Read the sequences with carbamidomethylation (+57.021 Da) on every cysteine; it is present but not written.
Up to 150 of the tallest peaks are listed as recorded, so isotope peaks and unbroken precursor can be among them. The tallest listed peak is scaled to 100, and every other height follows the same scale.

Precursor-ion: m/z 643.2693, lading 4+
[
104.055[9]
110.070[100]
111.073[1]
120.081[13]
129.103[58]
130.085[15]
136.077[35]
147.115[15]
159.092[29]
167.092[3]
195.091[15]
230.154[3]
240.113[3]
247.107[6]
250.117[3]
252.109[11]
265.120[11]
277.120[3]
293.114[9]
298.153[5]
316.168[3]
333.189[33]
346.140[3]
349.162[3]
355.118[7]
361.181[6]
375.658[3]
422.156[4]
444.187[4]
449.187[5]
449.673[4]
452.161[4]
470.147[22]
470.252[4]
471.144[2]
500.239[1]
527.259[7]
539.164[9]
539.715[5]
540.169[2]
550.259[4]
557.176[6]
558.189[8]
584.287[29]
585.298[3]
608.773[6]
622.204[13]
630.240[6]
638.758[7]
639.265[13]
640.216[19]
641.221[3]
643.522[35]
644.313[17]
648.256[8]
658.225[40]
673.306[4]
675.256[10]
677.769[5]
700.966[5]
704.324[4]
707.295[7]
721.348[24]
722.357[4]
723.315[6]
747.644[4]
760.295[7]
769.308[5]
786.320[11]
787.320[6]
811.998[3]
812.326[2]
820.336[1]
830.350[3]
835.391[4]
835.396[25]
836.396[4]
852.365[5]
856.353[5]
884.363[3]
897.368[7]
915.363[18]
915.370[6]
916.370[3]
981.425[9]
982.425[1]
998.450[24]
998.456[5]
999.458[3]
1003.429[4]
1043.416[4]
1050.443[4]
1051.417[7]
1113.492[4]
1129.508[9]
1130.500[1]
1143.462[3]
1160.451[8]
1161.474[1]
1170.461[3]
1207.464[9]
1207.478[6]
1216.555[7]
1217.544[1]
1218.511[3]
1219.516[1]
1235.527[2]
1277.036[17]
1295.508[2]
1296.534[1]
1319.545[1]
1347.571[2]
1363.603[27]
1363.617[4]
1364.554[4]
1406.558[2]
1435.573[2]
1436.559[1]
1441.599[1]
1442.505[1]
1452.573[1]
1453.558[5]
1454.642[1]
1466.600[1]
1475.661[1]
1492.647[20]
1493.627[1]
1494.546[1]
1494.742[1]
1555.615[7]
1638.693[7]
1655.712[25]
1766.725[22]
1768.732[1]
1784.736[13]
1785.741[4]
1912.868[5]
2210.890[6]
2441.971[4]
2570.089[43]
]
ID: HGCDSTKEYEFSMYNHGGHWK
Conf.: very strong, 99%
Also possible: n/a
Backbone bonds with an ion: 18 of 20 | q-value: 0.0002 | Protein: Protein PHLOEM PROTEIN 2-LIKE A1-like (E5676_scaffold1317G00730, A0A5D3BZV6) | Position in protein: 132-152 | Protein's organism: Cucumis melo | Observed mass: 2569.048 Da | Residues the ladder does not order: H1-G2
Marked peaks: immonium M (104.055) | immonium H (110.070) | immonium H isotope (111.073) | immonium F (120.081) | y1-H2O (129.103) | y1-NH3 (130.085) | immonium Y (136.077) | y1 (147.115) | immonium W (159.092) | a2 (167.092) | b2 (195.091) | NH internal (252.109) | EY-CO internal (265.120) | EF internal (277.120) | EY internal (293.114) | y2-NH3 (316.168) | y2 (333.189) | b3 (355.118) | y6++ (361.181) | EYE internal (422.156) | b8-H2O++ (449.187) | b8-NH3++ (449.673) | b4 (470.147) | y3 (470.252) | b5-H2O (539.164) | b9++ (539.715) | b5-H2O isotope (540.169) | b5 (557.176) | y5 (584.287) | y10++ (608.773) | precursor-H2O++++ (638.758) | b6-H2O (640.216) | b6-H2O isotope (641.221) | b6 (658.225) | y11-H2O++ (673.306) | b11++ (677.769) | y17+++ (700.966) | y6-NH3 (704.324) | y6 (721.348) | y6 isotope (722.357) | b7-NH3 (769.308) | b7 (786.320) | b7 isotope (787.320) | y7 (835.396) | y7 isotope (836.396) | y14-NH3++ (884.363) | b8-H2O (897.368) | b8 (915.363) | b8 isotope (916.370) | y8-NH3 (981.425) | y8-NH3 isotope (982.425) | y16-H2O++ (998.450) | y8 (998.456) | y8 isotope (999.458) | y9 (1129.508) | b10 (1207.464) | y10 (1216.555) | y11 (1363.603) | y12 (1492.647) | y13-NH3 (1638.693) | y13 (1655.712) | y14-H2O (1766.725) | y14 (1784.736) | y14 isotope (1785.741) | y15 (1912.868)

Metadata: Sample origin: Cucumis melo var. momordica. Conditions of this sample: material: phloem sap extracellular vesicles. For digestion, trypsin was used. Instrument: TripleTOF 5600.